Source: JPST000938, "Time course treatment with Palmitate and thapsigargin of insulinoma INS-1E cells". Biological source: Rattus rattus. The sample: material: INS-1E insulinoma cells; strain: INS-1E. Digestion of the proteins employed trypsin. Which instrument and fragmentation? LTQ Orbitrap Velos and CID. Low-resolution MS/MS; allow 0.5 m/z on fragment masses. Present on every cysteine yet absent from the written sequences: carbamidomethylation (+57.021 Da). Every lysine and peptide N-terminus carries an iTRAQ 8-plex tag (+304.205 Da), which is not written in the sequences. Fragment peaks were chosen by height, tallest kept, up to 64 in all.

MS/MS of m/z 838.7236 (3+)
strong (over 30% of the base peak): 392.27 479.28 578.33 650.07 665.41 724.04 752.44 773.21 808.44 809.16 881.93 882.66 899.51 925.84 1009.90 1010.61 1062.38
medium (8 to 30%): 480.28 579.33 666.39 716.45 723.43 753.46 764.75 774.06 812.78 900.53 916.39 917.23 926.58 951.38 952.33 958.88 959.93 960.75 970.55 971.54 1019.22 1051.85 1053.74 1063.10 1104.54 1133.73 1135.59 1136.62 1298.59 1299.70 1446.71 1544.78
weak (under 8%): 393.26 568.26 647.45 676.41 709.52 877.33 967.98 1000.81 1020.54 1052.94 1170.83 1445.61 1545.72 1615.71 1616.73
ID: none found